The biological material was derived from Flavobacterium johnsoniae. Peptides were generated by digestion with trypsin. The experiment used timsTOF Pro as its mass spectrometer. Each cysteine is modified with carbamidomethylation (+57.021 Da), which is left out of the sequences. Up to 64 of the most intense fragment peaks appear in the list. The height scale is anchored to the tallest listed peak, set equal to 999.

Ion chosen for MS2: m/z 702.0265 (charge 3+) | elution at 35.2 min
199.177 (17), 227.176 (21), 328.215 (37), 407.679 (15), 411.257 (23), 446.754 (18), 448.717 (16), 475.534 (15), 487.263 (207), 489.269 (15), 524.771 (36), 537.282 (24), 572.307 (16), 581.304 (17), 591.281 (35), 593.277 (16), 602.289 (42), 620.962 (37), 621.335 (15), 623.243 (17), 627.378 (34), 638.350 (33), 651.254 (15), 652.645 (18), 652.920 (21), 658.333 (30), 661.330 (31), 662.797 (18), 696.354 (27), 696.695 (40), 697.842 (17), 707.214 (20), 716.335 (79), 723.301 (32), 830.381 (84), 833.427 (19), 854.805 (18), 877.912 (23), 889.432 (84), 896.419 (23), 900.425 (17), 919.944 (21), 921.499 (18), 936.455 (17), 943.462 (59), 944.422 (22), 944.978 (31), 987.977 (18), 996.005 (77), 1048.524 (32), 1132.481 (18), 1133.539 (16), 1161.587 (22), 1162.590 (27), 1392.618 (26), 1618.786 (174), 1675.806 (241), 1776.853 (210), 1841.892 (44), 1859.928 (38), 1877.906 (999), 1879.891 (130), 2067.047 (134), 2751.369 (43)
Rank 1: IITTGPQSVELINNDPNTR, carrying a sodium ion in place of a proton (+21.982 Da) at an undetermined site
Estimated probability: 0.90
Lower-ranked matches: -
Protein: Hypothetical lipoprotein (Fjoh_1435, A5FK08)
Precursor neutral mass: 2103.058 Da
Interpreted peaks:
1877.91 → y17
1675.81 → y15
1776.85 → y16
487.26 → y4
1618.79 → y14
830.38 → y7
716.34 → y6
996.01 → y18++
943.46 → y8
602.29 → y5
696.70 → precursor-NH3+++ M+1
1048.52 → b10
696.35 → precursor-NH3+++
411.26 → b4-H2O
227.18 → b2